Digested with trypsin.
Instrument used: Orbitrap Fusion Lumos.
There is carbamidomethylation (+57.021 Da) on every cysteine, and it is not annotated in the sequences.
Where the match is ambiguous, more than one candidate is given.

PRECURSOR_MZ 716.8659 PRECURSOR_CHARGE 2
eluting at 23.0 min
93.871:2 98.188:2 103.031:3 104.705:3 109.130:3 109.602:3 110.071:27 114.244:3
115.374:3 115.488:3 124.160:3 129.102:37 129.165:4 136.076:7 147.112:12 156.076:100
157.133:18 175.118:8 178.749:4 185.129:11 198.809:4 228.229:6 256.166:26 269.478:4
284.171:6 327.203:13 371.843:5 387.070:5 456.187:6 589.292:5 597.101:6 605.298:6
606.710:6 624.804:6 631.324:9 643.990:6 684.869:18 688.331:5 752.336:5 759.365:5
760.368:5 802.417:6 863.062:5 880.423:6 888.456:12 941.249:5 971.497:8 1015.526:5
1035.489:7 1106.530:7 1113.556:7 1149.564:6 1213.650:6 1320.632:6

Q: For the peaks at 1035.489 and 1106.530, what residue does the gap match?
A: They sit 71.041 apart, and that matches alanine (A) (residue mass 71.037).

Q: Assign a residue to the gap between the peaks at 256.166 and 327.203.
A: The interval measures 71.037 and matches alanine (A), residue mass 71.037.

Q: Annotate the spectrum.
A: y_1 (156.076); y_2 (284.171); y_5 (631.324); y_6 (760.368); y_7 (888.456); y_8 (1035.489); y_9 (1106.530); y_10 2+ (589.292); y_11 2+ (624.804); b_2 (185.129); b_3 (256.166); b_4 (327.203); b_8 (802.417); b_11 (1149.564); y_8-CH4SO (971.497); a_2 (157.133); p-CH4SO 2+ (684.869); imm(H) (110.071)

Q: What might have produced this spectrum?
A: ALAAAM(ox)KEFEAKH (99%)